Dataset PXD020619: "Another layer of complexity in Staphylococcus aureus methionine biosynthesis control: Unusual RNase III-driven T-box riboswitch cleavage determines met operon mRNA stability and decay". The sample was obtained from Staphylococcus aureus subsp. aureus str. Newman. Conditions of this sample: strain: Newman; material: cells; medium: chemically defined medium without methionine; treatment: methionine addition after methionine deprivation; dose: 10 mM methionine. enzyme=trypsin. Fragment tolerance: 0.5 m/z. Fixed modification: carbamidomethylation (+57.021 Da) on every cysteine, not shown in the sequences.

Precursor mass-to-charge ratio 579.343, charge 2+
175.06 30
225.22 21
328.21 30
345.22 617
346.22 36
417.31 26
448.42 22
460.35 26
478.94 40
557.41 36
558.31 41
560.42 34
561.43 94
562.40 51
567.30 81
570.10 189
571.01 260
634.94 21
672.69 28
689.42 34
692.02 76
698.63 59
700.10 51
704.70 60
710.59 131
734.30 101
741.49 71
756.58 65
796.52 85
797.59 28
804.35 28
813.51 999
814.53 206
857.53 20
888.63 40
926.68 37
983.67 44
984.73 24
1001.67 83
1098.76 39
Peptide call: RIFPAIDIGR
Match confidence: 99%
Alternatives: none
Elemental formula: C53H88N16O13 | Explained intensity: 67% | Bonds covered: 7 of 9 | Protein: Transcription termination factor Rho (rho, A0A0H3KHZ8) | Position in protein: 362-371 | Organism: Staphylococcus aureus | Observed mass: 1156.671 Da
Peak identities:
175.06 30 y1
225.22 21 ?
328.21 30 y3-NH3
345.22 617 y3
346.22 36 ?
417.31 26 b3
448.42 22 ?
460.35 26 y4
478.94 40 ?
557.41 36 a5
558.31 41 ?
560.42 34 ?
561.43 94 ?
562.40 51 ?
567.30 81 b5-H2O
570.10 189 prec-H2O++
571.01 260 ?
634.94 21 ?
672.69 28 ?
689.42 34 ?
692.02 76 ?
698.63 59 b6
700.10 51 ?
704.70 60 ?
710.59 131 ?
734.30 101 ?
741.49 71 y7
756.58 65 ?
796.52 85 b7-NH3
797.59 28 b7-NH3 isotope
804.35 28 ?
813.51 999 b7
814.53 206 b7 isotope
857.53 20 ?
888.63 40 y8
926.68 37 b8
983.67 44 ?
984.73 24 ?
1001.67 83 y9
1098.76 39 ?